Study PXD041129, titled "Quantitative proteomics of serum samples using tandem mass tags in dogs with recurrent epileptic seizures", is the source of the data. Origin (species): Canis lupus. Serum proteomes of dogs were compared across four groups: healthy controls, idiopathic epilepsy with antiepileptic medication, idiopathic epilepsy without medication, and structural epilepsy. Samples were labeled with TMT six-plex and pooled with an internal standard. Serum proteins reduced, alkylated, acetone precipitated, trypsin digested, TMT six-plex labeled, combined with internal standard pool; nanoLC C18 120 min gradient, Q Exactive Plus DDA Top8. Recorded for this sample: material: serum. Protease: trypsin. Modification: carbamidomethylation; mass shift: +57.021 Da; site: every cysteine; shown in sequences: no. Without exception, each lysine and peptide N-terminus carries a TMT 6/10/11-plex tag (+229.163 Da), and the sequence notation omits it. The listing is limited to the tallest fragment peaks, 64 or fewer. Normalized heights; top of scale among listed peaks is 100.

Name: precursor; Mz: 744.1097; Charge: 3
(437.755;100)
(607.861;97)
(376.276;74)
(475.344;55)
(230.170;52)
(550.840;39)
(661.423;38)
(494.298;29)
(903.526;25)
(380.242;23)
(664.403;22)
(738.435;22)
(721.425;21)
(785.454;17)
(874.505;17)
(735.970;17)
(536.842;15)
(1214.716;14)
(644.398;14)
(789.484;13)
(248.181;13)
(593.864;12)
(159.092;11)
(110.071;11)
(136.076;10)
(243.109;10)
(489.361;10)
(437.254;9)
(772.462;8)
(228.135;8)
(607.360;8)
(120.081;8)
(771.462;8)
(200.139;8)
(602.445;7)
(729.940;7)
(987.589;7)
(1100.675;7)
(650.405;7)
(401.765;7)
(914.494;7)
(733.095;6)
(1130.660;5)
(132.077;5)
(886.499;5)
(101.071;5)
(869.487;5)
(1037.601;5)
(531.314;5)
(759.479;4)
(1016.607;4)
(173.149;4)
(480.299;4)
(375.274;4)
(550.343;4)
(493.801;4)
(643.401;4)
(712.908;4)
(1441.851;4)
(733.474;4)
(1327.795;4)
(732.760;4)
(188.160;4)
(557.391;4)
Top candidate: KGDDLLNINQWVK (99%)
Modified residues: only the fixed ones
Intensity explained: 78%
Bond coverage: 10 of 12
Residues the ladder does not order: K1-D3
Assigned peaks: 101.07 -> imm(Q), 159.09 -> imm(W), 200.14 -> internal LN-CO, 228.14 -> internal LN, 230.17 -> whole tag, 243.11 -> internal NQ, 376.28 -> y1, 380.24 -> b3++, 437.76 -> b4++, 475.34 -> y2, 494.30 -> b5++, 550.84 -> b6++, 607.86 -> b7++, 644.40 -> y3-NH3, 661.42 -> y3, 664.40 -> b8++, 712.91 -> b9-NH3++, 721.43 -> b9++, 738.44 -> prec-NH3+++, 759.48 -> b3, 772.46 -> y4-NH3, 785.45 -> b10++, 789.48 -> y4, 869.49 -> b11-H2O++, 874.51 -> b4, 886.50 -> y5-NH3, 903.53 -> y5, 987.59 -> b5, 1016.61 -> y6, 1100.68 -> b6, 1130.66 -> y7, 1214.72 -> b7, 1327.80 -> b8, 1441.85 -> b9